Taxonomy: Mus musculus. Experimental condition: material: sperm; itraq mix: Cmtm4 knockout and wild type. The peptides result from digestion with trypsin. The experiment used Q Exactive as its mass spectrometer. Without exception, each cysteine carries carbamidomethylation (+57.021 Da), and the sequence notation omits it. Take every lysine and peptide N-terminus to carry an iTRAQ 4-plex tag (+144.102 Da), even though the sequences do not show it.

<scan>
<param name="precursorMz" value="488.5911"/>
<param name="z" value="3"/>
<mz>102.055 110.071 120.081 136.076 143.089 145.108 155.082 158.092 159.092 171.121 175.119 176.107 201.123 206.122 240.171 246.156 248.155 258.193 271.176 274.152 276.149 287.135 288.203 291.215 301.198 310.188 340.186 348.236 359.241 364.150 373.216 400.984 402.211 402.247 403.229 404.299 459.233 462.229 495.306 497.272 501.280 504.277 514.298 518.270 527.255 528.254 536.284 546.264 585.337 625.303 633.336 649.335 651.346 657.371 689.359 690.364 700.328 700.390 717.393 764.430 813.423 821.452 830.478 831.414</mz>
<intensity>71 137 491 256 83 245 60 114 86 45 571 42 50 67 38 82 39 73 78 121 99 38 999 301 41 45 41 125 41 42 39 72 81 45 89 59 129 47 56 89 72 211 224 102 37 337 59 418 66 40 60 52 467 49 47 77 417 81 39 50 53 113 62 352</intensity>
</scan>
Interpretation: EQGSPGIFTDLR, 99%
PTMs: only the fixed ones; Chemical formula: C61[13C]3H102N17[15N]O21; Matched intensity: 58%; Bond coverage: 11 of 11; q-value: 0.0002; Protein: Ovochymase-2 (Ovch2, Q7M761); Measured neutral mass: 1462.751 Da; Order not fixed by the main ion series: none
Peak annotations: {"175.119": "y1", "288.203": "y2", "403.229": "y3", "504.277": "y4", "651.346": "y5", "764.430": "y6", "821.452": "y7", "274.152": "b1", "402.211": "b2", "459.233": "b3", "546.264": "b4", "813.423": "b7", "158.092": "y1-NH3", "271.176": "y2-NH3", "633.336": "y5-H2O", "528.254": "b4-H2O", "625.303": "b5-H2O", "246.156": "a1", "518.270": "a4", "155.082": "PG internal", "364.150": "FTD internal", "102.055": "Imm-E", "120.081": "Imm-F", "145.108": "tag ion"}